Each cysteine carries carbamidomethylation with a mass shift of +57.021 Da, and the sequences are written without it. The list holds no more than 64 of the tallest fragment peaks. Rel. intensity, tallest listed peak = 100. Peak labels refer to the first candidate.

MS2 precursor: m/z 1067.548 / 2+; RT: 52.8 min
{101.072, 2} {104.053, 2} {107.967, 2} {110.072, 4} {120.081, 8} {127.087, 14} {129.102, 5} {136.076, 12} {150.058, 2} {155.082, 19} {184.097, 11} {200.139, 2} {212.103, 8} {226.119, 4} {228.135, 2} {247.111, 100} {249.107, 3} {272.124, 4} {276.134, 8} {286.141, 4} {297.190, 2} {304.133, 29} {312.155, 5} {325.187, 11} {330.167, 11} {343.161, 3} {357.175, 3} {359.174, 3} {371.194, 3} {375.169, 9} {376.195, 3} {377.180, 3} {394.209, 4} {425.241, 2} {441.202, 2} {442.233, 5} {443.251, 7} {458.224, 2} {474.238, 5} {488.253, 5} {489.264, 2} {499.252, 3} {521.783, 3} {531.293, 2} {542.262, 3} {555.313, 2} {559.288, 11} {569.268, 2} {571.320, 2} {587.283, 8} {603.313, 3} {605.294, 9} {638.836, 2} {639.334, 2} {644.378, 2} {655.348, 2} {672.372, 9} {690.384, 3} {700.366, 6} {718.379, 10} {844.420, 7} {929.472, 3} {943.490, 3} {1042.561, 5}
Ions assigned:
150.058 y1
247.111 y2
304.133 y3
375.169 y4
474.238 y5
276.134 b2
377.180 b3
605.294 b4
718.379 b5
929.472 b7
1042.561 b8
603.313 b9^2
638.836 b10^2
359.174 b3-H2O
587.283 b4-H2O
700.366 b5-H2O
690.384 a5
127.087 internal GP-CO
155.082 internal GP
200.139 internal NI-CO
212.103 internal PN
226.119 internal AGP
228.135 internal NI
272.124 internal GDV
286.141 internal IGD
312.155 internal TK(succ)-H2O
325.187 internal IPN
330.167 internal TK(succ)
357.175 internal AIGD
371.194 internal GDVV
425.241 internal TK(succ)I-H2O
443.251 internal TK(succ)I
458.224 internal QTK(succ)
488.253 internal PNIY
559.288 internal PNIYA
672.372 internal PNIYAI
101.072 immonium Q
104.053 immonium M
120.081 immonium F
136.076 immonium Y
639.334 b10^2 isotope
Best candidate: FQTK(succ)IPNIYAIGDVVAGPM (strong, 90%)
Mods: succinylation on K4; Chemical formula: C98H152N22O29S; Share of listed intensity explained: 82%; Backbone bonds with an ion: 13 of 18; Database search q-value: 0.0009; Protein: Dihydrolipoyl dehydrogenase, mitochondrial (Dld, O08749); Taxon: Mus musculus; Specificity: one end was not made by the enzyme; Stretches of unproven order: F1-Q2, P6-N7, I11-V14

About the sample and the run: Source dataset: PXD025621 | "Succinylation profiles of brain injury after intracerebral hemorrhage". The sample originates from Mus musculus. Sample details: strain: C57BL/6; material: brain tissue; treatment: sham (saline injection); time: 3 days after surgery; extract: succinyllysine-enriched peptides. Protease for the digest: trypsin. The spectra come from Q Exactive HF, and fragmentation was by HCD.